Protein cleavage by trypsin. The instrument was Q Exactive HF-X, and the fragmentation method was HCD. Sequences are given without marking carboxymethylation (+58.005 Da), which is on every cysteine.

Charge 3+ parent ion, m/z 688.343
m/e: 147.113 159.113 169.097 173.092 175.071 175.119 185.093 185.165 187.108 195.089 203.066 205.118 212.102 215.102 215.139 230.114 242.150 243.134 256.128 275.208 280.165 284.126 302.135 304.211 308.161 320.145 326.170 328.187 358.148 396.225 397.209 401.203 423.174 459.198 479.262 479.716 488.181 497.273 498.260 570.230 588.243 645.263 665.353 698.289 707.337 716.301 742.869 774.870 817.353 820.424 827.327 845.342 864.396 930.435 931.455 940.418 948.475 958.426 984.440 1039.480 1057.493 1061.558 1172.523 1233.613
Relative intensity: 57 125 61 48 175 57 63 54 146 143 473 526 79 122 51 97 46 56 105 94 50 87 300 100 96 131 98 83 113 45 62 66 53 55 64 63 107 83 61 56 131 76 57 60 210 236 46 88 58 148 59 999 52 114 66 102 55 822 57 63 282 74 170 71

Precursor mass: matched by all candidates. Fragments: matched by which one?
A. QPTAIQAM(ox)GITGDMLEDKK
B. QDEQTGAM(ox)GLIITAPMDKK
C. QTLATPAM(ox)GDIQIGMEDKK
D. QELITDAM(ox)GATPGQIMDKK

The answer is QTLATPAM(ox)GDIQIGMEDKK, option C. Matched fragment ions of the b and y series: 2 for A, 2 for B, 9 for C and 2 for D.

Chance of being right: 99%
Assignments: y1 = 147.11, y3-17(2+) = 187.11, b2-18 = 212.10, b2 = 230.11, y2 = 275.21, b3-17 = 326.17, b4-18 = 396.23, b4-17 = 397.21, b5-18 = 497.27, b5-17 = 498.26, b7-18 = 665.35, y6 = 707.34, y14-64(2+) = 742.87, y14(2+) = 774.87, y7 = 820.42, y8-17 = 931.46, y8 = 948.48, b10-18 = 984.44, y9 = 1061.56, y11 = 1233.61